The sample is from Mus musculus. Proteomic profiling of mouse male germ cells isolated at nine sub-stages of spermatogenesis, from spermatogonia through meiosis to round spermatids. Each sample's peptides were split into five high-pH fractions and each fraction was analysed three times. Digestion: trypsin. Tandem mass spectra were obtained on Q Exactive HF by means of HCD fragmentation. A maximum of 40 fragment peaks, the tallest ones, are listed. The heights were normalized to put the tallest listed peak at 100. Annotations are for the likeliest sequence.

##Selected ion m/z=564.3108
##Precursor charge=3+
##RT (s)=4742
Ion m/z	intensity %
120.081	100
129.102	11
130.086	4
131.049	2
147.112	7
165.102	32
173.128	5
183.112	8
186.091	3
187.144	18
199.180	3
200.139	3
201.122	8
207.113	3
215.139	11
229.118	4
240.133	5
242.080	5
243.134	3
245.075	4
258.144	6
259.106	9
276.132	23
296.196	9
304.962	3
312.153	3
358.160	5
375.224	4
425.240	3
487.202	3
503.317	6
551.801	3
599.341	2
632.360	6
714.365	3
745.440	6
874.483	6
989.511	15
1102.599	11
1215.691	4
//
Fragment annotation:
120.081	immonium F
129.102	y1-H2O
130.086	y1-NH3
147.112	y1
173.128	int VT-CO
183.112	int VT-H2O
187.144	int TL-CO
201.122	int VT
215.139	int TL
229.118	int LD
243.134	int EL
245.075	int DE
258.144	y2-H2O
259.106	b2-NH3
276.132	b2
358.160	int LDE
375.224	y3
487.202	int DELE
503.317	y4
551.801	y9++
599.341	y10-H2O++
632.360	y5
745.440	y6
874.483	y7
989.511	y8
1102.599	y9
1215.691	y10
Peptide call: FQVTLLDELEKVEK
Match confidence: 99%
Modifications: none | Molecular formula: C77H127N17O25 | Calculated monoisotopic mass: 1689.9189 Da | Precursor mass error: -4.9 ppm | Bond coverage: 10 of 13 | Measured neutral mass: 1689.911 Da